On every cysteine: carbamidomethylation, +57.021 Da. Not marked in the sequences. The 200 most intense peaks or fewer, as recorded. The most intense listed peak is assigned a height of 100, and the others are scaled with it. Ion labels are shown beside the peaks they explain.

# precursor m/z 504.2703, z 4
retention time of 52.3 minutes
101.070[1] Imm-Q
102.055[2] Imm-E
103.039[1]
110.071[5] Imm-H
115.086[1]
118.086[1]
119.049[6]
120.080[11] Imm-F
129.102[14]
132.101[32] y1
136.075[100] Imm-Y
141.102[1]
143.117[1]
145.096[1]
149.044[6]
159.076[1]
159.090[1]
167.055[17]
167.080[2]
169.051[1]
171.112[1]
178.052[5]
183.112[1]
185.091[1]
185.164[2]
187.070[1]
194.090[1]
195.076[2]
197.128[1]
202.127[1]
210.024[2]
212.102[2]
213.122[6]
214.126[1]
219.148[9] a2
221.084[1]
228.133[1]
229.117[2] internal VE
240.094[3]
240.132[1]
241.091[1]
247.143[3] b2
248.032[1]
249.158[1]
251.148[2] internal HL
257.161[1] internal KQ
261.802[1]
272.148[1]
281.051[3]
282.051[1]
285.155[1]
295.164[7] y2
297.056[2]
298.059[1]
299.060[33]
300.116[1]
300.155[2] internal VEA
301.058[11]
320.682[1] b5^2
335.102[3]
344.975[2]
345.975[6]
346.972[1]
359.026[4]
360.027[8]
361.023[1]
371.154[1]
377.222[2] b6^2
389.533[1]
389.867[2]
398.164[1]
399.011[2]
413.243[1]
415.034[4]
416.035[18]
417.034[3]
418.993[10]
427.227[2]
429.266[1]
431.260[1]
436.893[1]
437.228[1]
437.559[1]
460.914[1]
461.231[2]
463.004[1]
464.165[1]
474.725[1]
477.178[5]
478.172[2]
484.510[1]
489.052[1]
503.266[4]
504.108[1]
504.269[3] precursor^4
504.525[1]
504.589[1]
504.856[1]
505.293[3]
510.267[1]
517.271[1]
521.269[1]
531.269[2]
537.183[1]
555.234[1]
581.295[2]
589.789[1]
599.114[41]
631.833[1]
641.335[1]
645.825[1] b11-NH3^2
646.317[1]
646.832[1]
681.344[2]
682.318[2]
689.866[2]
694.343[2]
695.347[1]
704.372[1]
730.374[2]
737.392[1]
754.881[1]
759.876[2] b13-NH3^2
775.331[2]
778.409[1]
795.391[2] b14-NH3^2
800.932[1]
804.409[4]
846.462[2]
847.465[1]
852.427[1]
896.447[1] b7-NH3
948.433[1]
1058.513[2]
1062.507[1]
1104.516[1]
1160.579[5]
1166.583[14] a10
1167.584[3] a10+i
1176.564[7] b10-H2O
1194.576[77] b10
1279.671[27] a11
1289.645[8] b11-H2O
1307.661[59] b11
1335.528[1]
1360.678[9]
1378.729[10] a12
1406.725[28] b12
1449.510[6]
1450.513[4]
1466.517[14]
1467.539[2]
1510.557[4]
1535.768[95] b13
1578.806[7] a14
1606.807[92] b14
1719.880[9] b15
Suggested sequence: FVKQHLCGSHLVEALYL (99%)
Modified residues: only the fixed ones
Chemical formula: C93H144N24O24S
Theoretical neutral mass: 2013.0506 Da
Cleavages seen: 10 of 16
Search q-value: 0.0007
Protein: Insulin-2 (Ins2, P01326)
Taxon: Mus musculus
Observed mass: 2013.052 Da

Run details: Species in the dataset: Homo sapiens and Mus musculus. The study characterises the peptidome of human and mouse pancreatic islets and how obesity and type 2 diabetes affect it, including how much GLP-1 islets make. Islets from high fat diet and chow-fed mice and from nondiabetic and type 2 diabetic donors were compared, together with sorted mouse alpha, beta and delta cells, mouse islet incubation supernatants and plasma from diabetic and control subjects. Data were acquired on peptides that had not been treated with a protease. Mass spectrometer used: Q Exactive.